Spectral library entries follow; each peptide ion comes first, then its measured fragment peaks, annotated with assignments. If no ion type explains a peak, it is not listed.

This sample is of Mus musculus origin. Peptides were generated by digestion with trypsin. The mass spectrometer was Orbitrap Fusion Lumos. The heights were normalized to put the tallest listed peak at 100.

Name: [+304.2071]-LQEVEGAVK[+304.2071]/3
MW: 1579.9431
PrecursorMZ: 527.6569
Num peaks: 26
101.071 11 imm Q
102.055 33 imm E
169.062 5 EG-H2O internal
187.073 6 EG internal
201.125 4 EV-CO internal
229.120 5 EV internal
258.110 6 QE internal
286.141 3 VEG internal
305.215 17 intact tag
390.304 9 a_1
418.301 48 b_1
451.322 83 y_1
518.363 3 a_2
546.359 42 b_2
550.391 30 y_2
621.431 5 y_3
647.406 13 a_3
658.371 3 b_3-NH3
675.402 100 b_3
678.452 17 y_4
757.454 2 b_4-NH3
774.469 12 b_4
807.490 6 y_5
903.503 3 b_5
960.543 6 b_6
961.538 6 b_6 isotope
Confidence in the match: 99%

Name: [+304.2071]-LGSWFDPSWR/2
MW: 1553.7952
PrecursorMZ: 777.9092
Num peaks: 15
112.087 4 imm R-NH3
120.081 18 imm F
158.093 8 y_1-NH3
159.092 32 imm W
175.120 32 y_1
305.217 12 intact tag
344.178 5 y_2-NH3
361.200 6 y_2
390.306 6 a_1
418.301 11 b_1
475.320 7 b_2
528.264 14 y_4-NH3
545.285 100 y_4
562.352 5 b_3
1010.539 5 b_6
Confidence in the match: 99%

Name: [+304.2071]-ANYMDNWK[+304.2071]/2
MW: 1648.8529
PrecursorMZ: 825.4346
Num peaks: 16
136.076 23 imm Y
159.092 12 imm W
305.216 83 intact tag
348.257 26 a_1
376.253 60 b_1
451.323 100 y_1
490.296 44 b_2
625.362 29 a_3
637.407 30 y_2
653.359 48 b_3
751.445 44 y_3
756.409 12 a_4
784.398 24 b_4
866.474 19 y_4
899.429 52 b_5
1013.475 40 b_6
Confidence in the match: 99%

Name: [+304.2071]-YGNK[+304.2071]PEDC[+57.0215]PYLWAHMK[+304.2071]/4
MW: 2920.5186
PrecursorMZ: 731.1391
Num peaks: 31
110.072 85 imm H
136.077 6 imm Y
159.092 43 imm W
181.110 8 AH-CO internal
209.105 11 AH internal
227.104 6 PE internal
233.128 15 PY-CO internal
261.125 10 PY internal
269.108 10 HM internal
305.216 31 intact tag
342.132 15 PED internal
360.216 28 y_3++
395.183 8 WAH internal
421.156 6 C[+57.0215]PY internal
440.286 6 a_1
451.323 76 y_1
468.279 12 b_1
502.164 9 PEDC[+57.0215] internal
536.329 100 b_4++
582.363 89 y_2
639.346 10 b_3
649.376 11 b_6++
706.890 53 b_7++
719.421 55 y_3
786.907 60 b_8++
790.457 31 y_4
835.436 7 b_9++
916.965 39 b_10++
973.511 17 b_11++
976.535 16 y_5
1071.660 6 b_4
Confidence in the match: 99%

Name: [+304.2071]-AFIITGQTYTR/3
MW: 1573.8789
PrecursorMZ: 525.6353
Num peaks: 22
101.072 6 imm Q
120.082 22 imm F
136.077 10 imm Y
158.093 8 y_1-NH3
175.120 23 y_1
215.142 6 IT internal
259.139 7 y_2-NH3
287.136 8 TGQ internal
305.217 15 intact tag
348.259 14 a_1
376.253 55 b_1
439.232 9 y_3
495.327 17 a_2
523.323 100 b_2
540.277 9 y_4
608.413 16 a_3
636.405 52 b_3
668.336 6 y_5
725.362 19 y_6
749.492 6 b_4
826.408 23 y_7
922.468 7 y_8-NH3
Confidence in the match: 99%

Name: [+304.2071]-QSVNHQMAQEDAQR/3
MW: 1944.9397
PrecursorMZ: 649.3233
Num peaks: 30
101.072 13 imm Q
110.072 100 imm H
175.120 16 y_1
266.125 5 HQ internal
286.155 5 y_2-NH3
303.180 6 y_2
305.218 5 intact tag
374.216 36 y_3
426.736 5 b_5-H2O++
433.276 15 b_1
435.745 21 b_5++
489.245 10 y_4
491.257 5 b_6-NH3++
499.772 18 b_6++
502.296 7 b_2-H2O
520.307 26 b_2
591.382 9 a_3
618.289 6 y_5
619.380 25 b_3
705.427 7 a_4
729.322 5 y_6-NH3
733.418 68 b_4
746.350 12 y_6
817.384 36 y_7
870.483 5 b_5
948.428 50 y_8
1058.480 7 y_9-H2O
1059.458 15 y_9-NH3
1076.483 17 y_9
1213.560 6 y_10
Confidence in the match: 99%